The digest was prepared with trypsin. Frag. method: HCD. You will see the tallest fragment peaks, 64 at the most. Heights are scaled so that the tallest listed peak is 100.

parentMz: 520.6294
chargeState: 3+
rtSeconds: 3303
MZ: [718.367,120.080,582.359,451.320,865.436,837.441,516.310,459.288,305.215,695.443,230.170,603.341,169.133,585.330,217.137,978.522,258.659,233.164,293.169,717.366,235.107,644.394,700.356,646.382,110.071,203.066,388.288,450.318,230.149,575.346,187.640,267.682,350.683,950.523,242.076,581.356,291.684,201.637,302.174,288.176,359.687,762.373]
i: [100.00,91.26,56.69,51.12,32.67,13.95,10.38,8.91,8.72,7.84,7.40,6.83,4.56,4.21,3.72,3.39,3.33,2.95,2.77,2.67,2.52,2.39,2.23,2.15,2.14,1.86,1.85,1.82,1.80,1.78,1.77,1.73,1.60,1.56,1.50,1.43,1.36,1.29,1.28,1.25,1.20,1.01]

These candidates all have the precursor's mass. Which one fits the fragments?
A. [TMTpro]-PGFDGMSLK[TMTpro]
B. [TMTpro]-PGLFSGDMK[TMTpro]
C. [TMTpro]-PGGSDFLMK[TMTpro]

The answer is C. Matches (b and y ions) = 2 for A, 5 for B and 10 for C.

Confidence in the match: firm
Annotated peaks: {"718.367": "b5", "120.080": "imm F", "582.359": "y2", "451.320": "y1", "865.436": "b6", "837.441": "a6", "516.310": "b3", "459.288": "b2", "305.215": "tag ion", "695.443": "y3", "603.341": "b4", "585.330": "b4-H2O", "978.522": "b7", "700.356": "b5-H2O", "203.066": "internal-SD", "575.346": "a4", "950.523": "a7", "291.684": "y2++"}